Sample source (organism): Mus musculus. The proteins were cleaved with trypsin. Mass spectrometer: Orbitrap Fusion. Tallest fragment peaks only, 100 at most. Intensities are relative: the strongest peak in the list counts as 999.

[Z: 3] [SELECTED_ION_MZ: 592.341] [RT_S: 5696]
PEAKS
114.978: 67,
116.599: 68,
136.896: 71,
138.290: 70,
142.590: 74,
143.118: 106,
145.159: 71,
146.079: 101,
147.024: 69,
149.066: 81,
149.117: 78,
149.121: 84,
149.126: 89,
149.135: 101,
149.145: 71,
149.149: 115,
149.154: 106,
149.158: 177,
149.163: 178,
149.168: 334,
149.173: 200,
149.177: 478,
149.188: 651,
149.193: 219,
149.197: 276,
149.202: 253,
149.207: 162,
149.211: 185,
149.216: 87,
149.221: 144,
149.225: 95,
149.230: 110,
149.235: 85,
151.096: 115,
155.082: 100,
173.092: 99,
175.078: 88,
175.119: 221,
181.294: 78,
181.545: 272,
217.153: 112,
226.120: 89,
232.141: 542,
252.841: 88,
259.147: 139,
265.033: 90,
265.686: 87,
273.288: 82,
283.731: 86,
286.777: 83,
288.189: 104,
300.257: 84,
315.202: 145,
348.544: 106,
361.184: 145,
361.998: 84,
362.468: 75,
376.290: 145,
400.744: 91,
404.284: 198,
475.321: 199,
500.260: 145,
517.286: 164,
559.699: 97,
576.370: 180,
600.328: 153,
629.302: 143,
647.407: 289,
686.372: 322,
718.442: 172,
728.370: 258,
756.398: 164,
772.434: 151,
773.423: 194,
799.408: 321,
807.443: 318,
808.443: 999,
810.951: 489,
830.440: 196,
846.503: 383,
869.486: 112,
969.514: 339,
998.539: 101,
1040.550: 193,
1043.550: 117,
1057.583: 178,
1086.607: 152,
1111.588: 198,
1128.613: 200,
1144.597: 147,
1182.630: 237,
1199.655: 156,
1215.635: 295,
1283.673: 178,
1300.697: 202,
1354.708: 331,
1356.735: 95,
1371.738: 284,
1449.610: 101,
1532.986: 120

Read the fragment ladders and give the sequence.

Taking the precursor at m/z 592.341 with its charge of 3+, we get a neutral mass of 1774.001 Da.

The y series is read from the C-terminus and starts from water plus a proton (19.018):
y1 175.119: +156.101 = R
y2 232.141: +57.022 = G
y3 361.184: +129.043 = E
y4 517.286: +156.102 = R
y? 1057.583: +540.297 = a gap, left open
y? 1128.613: +71.030 = A
y? 1199.655: +71.042 = A
y? 1300.697: +101.042 = T
y? 1371.738: +71.041 = A
End of the y ladder to MH+: 403.27 = V with the terminal +304.21

The b-ion series, read from the N-terminus, with a start of 1.007 (one proton):
b1 404.284: +403.277 = V with the terminal +304.21
b2 475.321: +71.037 = A
b3 576.370: +101.049 = T
b4 647.407: +71.037 = A
b5 718.442: +71.035 = A
b? 846.503: +128.061 = a gap that may be Q, or A + G (this step gives no order)

Between the cleavages of b 846.503 and y 517.286, by the precursor mass: 412.23 = a gap, left open

The steps fix (tmtpro)-VATAA[128.061 Da][412.23 Da]REGR, where a mass stands for residues that they leave open.

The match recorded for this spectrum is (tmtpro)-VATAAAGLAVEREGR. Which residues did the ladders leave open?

AG weighs 128.059, for the gap of 128.061.
LAVE weighs 412.232, for the gap of 412.23.
The peptide's calculated mass is 1774.002 Da.

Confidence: 99%
Assignments:
ion	m/z
y1	175.119
y2	232.141
y4 2+	259.147
y3	361.184
a1	376.290
b1	404.284
b2	475.321
y4-NH3	500.260
y4	517.286
b3	576.370
y12 2+	600.328
y5-NH3	629.302
b4	647.407
y14 2+	686.372
b5	718.442
y6-NH3	728.370
y7-NH3	799.408
b7	846.503
y9-NH3	969.514
y10-NH3	1040.550
y10	1057.583
y11-NH3	1111.588
y11	1128.613
y12-NH3	1182.630
y12	1199.655
y13-NH3	1283.673
y13	1300.697
y14-NH3	1354.708
y14	1371.738